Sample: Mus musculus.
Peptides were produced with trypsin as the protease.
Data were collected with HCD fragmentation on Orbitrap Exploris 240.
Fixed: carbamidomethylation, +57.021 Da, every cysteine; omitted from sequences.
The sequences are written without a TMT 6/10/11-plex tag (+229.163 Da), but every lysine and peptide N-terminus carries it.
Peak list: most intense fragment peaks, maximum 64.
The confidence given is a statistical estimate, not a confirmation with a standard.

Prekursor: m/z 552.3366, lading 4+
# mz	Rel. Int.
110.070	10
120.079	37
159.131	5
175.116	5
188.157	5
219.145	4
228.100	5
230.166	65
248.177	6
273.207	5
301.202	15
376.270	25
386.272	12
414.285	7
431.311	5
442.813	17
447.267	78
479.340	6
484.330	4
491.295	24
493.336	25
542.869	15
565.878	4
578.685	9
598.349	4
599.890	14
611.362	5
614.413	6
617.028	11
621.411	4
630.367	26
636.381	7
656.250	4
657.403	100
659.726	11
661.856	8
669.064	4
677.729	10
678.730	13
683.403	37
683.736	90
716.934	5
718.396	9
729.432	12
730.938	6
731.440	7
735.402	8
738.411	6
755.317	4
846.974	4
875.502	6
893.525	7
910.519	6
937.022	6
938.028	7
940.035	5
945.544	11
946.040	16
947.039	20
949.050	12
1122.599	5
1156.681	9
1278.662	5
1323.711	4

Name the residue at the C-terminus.
K, lysine.

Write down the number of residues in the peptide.
It has 13 residues.

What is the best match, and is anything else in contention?
AIKLTVNDFVRDK (high)

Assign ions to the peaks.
{"Imm-F": 120.079, "cleaved tag": 230.166, "a1": 273.207, "b1": 301.202, "y1": 376.270, "b3++": 386.272, "b2": 414.285, "b4++": 442.813, "y5++": 447.267, "b5-H2O++": 484.330, "y2": 491.295, "b5++": 493.336, "b6++": 542.869, "y11+++": 598.349, "b7++": 599.890, "y3-NH3": 630.367, "b8++": 657.403, "y9++": 661.856, "y10++": 718.396, "y4-NH3": 729.432, "b9++": 730.938, "b9++ iso1": 731.440, "y5": 893.525, "y7": 1122.599}

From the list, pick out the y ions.
y1, y2, y5, y7, y9, y10 and y11.

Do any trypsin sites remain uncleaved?
missed=2; after K3 and R11.